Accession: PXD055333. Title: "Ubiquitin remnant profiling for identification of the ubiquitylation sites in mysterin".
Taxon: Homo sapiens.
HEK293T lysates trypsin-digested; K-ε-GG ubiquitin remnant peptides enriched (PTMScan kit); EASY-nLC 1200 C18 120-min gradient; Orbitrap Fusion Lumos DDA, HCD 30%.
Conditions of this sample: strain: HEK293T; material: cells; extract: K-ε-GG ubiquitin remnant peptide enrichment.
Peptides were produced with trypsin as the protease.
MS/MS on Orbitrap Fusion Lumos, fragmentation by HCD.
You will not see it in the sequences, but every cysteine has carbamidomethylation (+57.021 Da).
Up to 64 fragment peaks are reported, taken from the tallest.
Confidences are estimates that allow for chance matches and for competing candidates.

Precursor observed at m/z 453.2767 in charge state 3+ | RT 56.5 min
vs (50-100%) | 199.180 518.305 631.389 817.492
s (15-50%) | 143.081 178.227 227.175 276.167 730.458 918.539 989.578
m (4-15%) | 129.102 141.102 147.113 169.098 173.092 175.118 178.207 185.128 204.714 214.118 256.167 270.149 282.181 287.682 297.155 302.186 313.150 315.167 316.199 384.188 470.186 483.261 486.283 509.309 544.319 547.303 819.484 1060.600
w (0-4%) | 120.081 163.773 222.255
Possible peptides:
* LIAAATSVLK(+114.04)TR (prob. 0.99)
PTMs: a diglycine remnant of ubiquitin on K10; Calculated monoisotopic mass: 1356.8089 Da; Error: -0.5 ppm; Matched intensity: 77%; Backbone bonds with an ion: 10 of 11; Measured neutral mass: 1356.808 Da; Order taken from the database: none
What each peak is: 175.118 y1, 276.167 y2, 518.305 y3, 631.389 y4, 316.199 y4^2, 730.458 y5, 817.492 y6, 918.539 y7, 989.578 y8, 1060.600 y9, 227.175 b2, 486.283 y8-H2O^2, 199.180 a2, 143.081 int. AA, 173.092 int. AT, 185.128 int. IA, 214.118 int. AAA, 256.167 int. IAA, 315.167 int. AAAT